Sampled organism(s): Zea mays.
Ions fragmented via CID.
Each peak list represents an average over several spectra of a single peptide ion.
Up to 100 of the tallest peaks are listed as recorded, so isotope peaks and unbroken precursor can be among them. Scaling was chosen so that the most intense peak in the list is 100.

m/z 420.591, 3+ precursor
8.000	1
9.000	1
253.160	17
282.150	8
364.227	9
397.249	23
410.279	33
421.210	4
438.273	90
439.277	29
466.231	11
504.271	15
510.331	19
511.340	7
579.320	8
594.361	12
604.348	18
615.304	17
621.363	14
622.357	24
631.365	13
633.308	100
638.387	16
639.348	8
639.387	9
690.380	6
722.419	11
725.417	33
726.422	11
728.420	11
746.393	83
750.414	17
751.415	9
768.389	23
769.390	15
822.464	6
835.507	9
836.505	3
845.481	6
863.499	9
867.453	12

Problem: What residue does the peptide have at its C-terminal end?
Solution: Residue: lysine (K).

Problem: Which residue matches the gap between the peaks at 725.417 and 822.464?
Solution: Peak-to-peak difference 97.047; matches proline (P), residue mass 97.053.

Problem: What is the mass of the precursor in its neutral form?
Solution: 1258.751 Da, obtained as 3 × (m/z − 1.00728).

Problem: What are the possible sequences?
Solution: IRPAPSQLHIK [high]

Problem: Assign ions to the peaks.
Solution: 438.273: b4, 410.279: a4, 725.417: y6, 439.277: b4 iso1, 622.357: b6, 397.249: y3, 510.331: y4, 604.348: b6-18, 750.414: b7, 253.160: b2-17, 638.387: y5, 621.363: y5-17, 594.361: a6, 726.422: y6 iso1, 466.231: internal-SQLH, 722.419: a7, 364.227: internal-LHI, 751.415: b7 iso1, 835.507: a8, 863.499: b8, 639.387: y5 iso1, 511.340: y4 iso1, 822.464: y7, 845.481: b8-18, 836.505: a8 iso1

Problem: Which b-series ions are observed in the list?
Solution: b4, b6, b7 and b8.

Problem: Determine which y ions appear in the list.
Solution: y3, y4, y5, y6 and y7.